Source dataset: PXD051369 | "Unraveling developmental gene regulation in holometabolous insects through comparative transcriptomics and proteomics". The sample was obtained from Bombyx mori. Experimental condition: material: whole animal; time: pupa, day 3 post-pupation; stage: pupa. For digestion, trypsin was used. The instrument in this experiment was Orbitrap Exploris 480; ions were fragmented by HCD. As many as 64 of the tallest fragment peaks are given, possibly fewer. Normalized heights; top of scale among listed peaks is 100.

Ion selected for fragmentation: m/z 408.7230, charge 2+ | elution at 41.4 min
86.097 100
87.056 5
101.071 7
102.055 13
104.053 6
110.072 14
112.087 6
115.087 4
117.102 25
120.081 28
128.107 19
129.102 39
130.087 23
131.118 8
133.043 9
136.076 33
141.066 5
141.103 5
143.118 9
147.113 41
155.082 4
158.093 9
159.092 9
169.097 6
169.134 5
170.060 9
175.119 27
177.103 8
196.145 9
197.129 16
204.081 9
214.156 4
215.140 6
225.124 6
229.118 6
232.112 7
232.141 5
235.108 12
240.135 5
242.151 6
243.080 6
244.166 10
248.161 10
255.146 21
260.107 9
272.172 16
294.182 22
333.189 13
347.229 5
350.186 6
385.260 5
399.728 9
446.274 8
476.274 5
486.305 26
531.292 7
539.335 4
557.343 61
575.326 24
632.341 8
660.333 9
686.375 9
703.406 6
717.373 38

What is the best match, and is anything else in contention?
VC(+57.02)ATLPR (almost certain, 99%)

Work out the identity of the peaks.
86.097 [Imm-L/I] | 557.343 [y5] | 717.373 [y6] | 175.119 [y1] | 486.305 [y4] | 255.146 [y2-17] | 272.172 [y2] | 260.107 [b2] | 133.043 [Imm-C(cam)] | 158.093 [y1-17] | 232.112 [a2] | 112.087 [Imm-R-17] | 350.186 [y6-18^2] | 385.260 [y3] | 539.335 [y5-18]

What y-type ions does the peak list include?
y1, y2, y3, y4, y5 and y6.

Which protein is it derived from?
fumarate hydratase (A0A8R2M2S2), residues 252 to 258 (other genes whose proteins hold it: 2).